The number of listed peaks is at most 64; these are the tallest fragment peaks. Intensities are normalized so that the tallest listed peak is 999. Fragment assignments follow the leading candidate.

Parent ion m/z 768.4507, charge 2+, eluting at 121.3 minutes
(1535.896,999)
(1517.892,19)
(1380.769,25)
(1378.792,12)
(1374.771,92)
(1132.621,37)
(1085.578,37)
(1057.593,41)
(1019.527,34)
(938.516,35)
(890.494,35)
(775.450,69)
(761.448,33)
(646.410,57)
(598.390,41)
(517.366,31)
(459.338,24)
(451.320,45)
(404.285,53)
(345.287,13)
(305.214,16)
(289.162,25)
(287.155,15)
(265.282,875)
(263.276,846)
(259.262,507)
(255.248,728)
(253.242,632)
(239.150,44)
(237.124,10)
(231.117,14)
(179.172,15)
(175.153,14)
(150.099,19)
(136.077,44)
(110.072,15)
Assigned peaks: 451.32 -> y1 +K(+304.21), 598.39 -> y2 +F, 761.45 -> y3 +Y, 890.49 -> y4 +E, 1019.53 -> y5 +E, 1132.62 -> y6 +I, 404.29 -> b1 +(+304.21)-V, 517.37 -> b2 +I, 646.41 -> b3 +E, 775.45 -> b4 +E, 938.52 -> b5 +Y, 1085.58 -> b6 +F, 1057.59 -> a6, 1535.90 -> p, 136.08 -> Y immonium, 305.21 -> cleaved tag
First choice: (+304.21)-VIEEYFK(+304.21) (prob. 0.90)
Theoretical neutral mass: 1534.8892 Da
Mass error: -1.5 ppm
Share of listed intensity explained: 29%
Backbone bonds with an ion: 6 of 6
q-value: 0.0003
Specificity: one end was not made by the enzyme
Order taken from the database: none

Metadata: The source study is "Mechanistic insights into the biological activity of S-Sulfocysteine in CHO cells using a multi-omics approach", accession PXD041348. Organism of origin: Cricetulus griseus. Sample details: run type: fraction series; strain: CHO-K1 GS; material: cells; extract: tryptic peptides, high pH reversed-phase fraction; fraction: fraction 3. Proteins were proteolysed with trypsin. Run on timsTOF Pro.